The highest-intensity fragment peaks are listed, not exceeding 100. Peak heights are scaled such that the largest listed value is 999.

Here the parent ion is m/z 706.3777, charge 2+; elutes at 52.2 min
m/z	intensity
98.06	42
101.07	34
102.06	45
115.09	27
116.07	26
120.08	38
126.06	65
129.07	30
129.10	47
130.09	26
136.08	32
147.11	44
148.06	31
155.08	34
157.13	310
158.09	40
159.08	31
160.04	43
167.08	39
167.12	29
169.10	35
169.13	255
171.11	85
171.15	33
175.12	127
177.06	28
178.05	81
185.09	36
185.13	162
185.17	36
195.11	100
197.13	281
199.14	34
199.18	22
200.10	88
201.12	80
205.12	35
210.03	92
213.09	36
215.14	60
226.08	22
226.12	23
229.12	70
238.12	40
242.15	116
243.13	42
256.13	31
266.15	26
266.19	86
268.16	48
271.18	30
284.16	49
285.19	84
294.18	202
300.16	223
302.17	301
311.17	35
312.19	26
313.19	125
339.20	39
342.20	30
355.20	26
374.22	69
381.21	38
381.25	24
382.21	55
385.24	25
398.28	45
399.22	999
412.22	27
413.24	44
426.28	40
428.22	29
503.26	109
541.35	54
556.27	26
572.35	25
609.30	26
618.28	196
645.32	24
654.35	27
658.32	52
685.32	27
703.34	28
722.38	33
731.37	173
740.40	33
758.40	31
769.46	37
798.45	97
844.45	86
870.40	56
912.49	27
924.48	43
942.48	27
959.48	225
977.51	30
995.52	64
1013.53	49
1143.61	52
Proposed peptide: LGAALSTGSPSAPPVS
How sure: high, 99%
Formula: C61H102N16O22
Cleavages seen: 9 of 15
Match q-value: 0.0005
Residues the ladder does not order: L1-G2, S6-S9, P10-S11, V15-S16
Ions assigned: y2 205.12; y3 302.17; y4 399.22; y7 654.35; b2 171.11; b3 242.15; b4 313.19; b5 426.28; b9 758.40; b11 942.48; b12 1013.53; y3-H2O 284.16; y4-H2O 381.21; b9-H2O 740.40; b11-H2O 924.48; b12-H2O 995.52; a4 285.19; internal GAA 200.10; internal PSA-H2O 238.12; internal PSA 256.13; internal APP 266.15; internal PPV 294.18

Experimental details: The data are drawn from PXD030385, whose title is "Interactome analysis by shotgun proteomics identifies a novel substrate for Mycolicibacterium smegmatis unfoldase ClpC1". Species: Mycolicibacterium smegmatis MC2 155. Sample details: strain: MC2155; treatment: anti-FLAG co-immunoprecipitation. Enzymatic digestion was performed using trypsin. Which instrument? Q Exactive.